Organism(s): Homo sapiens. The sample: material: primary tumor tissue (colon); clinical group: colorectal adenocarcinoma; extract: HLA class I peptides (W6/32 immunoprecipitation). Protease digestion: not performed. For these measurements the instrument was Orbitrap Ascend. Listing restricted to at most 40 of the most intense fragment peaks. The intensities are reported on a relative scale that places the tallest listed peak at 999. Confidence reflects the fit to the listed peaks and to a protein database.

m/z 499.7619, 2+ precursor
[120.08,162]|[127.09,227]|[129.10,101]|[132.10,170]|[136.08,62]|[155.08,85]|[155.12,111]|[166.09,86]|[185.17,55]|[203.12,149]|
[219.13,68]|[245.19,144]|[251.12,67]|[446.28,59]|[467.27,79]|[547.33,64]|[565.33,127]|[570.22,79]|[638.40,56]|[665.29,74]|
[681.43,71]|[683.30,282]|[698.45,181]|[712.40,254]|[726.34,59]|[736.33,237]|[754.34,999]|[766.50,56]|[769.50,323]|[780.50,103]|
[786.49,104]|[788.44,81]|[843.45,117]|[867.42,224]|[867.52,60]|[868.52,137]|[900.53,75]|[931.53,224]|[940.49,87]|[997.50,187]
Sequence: SHEDTLALL
ID confidence: 99%
Competing matches: none
Modifications: none | Elemental formula: C43H71N11O16 | Precursor error: +1.2 ppm | Explained intensity: 39% | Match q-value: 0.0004 | Protein: SUN domain-containing protein 2 (SUN2, Q9UH99) | Location: 324-332 | Measured neutral mass: 997.509 Da | Order not shown by the fragments: S1-T5
Peak labels: 132.10 [y1], 245.19 [y2], 570.22 [b5], 665.29 [b6-H2O], 683.30 [b6], 726.34 [a7], 736.33 [b7-H2O], 754.34 [b7], 867.42 [b8]